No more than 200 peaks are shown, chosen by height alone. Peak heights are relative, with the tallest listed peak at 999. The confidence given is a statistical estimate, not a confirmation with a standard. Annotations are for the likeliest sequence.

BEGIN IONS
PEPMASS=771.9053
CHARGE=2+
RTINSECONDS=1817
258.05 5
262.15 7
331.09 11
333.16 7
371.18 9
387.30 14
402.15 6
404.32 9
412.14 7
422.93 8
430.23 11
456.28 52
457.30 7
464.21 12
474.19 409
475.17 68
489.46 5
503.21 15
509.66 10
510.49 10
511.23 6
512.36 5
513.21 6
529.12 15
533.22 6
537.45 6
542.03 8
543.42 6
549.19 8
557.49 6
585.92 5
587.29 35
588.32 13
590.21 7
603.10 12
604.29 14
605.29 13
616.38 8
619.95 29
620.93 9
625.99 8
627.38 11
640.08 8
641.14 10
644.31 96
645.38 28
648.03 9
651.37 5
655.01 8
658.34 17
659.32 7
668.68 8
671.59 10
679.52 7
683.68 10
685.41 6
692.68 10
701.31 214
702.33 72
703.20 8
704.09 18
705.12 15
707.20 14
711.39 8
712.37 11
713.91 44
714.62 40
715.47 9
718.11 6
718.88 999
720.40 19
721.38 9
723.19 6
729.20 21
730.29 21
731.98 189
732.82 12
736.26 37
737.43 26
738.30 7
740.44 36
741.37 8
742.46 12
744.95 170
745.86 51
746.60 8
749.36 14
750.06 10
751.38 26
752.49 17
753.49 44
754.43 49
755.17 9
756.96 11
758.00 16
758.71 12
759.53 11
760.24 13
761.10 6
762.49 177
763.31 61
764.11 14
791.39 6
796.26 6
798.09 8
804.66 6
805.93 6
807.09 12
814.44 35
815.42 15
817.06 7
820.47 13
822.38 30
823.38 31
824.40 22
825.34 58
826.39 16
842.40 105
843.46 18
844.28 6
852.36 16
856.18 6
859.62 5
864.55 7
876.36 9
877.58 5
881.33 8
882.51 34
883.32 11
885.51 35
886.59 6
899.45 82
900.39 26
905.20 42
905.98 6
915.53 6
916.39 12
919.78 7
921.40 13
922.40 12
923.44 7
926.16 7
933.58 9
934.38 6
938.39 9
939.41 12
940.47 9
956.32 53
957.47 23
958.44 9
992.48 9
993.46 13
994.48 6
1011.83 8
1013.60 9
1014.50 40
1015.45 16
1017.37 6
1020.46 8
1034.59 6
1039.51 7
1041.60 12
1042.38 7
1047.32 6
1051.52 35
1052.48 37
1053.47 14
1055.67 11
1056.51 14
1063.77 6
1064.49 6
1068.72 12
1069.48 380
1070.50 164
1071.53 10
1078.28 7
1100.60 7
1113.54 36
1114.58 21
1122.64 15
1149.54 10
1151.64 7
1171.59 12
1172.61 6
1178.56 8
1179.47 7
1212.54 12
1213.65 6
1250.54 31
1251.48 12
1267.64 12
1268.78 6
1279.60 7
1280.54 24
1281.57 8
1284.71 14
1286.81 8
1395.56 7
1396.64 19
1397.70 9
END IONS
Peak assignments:
y(4)	474.19
y(5)	587.29
y(6)	644.31
y(7)	701.31
y(8)	814.44
y(9)	885.51
y(10)	1014.50
y(11)	1113.54
b(7)	729.20
b(8)	842.40
b(9)	899.45
b(10)	956.32
b(11)	1069.48
y(4)-H2O	456.28
b(8)-NH3	825.34
b(9)-NH3	882.51
b(11)-H2O	1051.52
b(11)-NH3	1052.48
b(13)-NH3	1250.54
y(4)-H2O isotope	457.30
y(4) isotope	475.17
y(5) isotope	588.32
y(6) isotope	645.38
y(7) isotope	702.33
y(8) isotope	815.42
b(8)-NH3 isotope	826.39
b(8) isotope	843.46
b(9)-NH3 isotope	883.32
y(9) isotope	886.59
b(9) isotope	900.39
b(10) isotope	957.47
y(10) isotope	1015.45
b(11)-NH3 isotope	1053.47
b(11) isotope	1070.50
y(11) isotope	1114.58
b(13)-NH3 isotope	1251.48
Sequence: NSEVVEALGGLPTEK
Chance of being right: 99%
Mods: none
Formula: C66H111N17O25
Calculated mass: 1541.7937 Da
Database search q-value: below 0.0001

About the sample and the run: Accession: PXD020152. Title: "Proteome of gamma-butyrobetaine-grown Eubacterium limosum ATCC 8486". The sample is from Eubacterium limosum. Cells lysed (RIPA, urea/thiourea), TCA precipitated, reduced, alkylated, trypsin digested; online 2D LC (high-pH C18 in 8 fractions, then low-pH C18) on Orbitrap Fusion, data-dependent MS/MS. Protein digestion was performed with trypsin. The instrument was Orbitrap Fusion. Fragment masses are of low resolution, good to about 0.5 m/z.